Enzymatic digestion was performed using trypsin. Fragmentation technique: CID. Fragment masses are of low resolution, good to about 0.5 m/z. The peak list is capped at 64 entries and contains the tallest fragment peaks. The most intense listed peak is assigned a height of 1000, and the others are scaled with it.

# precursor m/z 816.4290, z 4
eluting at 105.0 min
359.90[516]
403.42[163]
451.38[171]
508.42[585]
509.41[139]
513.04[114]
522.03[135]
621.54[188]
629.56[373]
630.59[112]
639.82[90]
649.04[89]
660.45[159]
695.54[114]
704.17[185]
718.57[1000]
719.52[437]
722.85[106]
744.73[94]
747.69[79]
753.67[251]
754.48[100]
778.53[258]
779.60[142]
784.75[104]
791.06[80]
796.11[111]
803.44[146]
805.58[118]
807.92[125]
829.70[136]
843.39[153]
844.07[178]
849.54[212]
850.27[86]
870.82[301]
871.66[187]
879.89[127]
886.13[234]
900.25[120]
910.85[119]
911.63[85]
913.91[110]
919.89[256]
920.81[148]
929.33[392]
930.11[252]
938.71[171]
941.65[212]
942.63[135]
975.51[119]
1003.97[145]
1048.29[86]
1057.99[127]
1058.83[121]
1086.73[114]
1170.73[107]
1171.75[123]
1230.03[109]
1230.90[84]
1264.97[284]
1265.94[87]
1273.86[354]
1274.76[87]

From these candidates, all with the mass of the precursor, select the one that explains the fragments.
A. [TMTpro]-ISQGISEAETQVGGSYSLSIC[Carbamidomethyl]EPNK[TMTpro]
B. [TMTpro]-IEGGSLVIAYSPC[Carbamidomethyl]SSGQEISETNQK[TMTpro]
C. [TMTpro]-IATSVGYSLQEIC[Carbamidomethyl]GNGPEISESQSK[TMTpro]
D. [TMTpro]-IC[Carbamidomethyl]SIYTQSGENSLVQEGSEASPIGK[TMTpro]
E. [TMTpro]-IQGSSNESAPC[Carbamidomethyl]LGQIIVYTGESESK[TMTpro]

The answer is [TMTpro]-IC[Carbamidomethyl]SIYTQSGENSLVQEGSEASPIGK[TMTpro], option D.

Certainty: firm
Annotation:
359.90,y(4)++
403.42,y(5)++
451.38,y(1)
508.42,y(2)
509.41,y(2) 13C
621.54,y(3)
629.56,b(8)++
704.17,y(11)++
718.57,y(4)
719.52,y(4) 13C
753.67,y(12)++
778.53,b(4)
779.60,b(4) 13C
805.58,y(5)
870.82,b(13)-H2O++
910.85,y(15)++
929.33,b(14)++
941.65,b(5)
942.63,b(5) 13C
1170.73,b(7)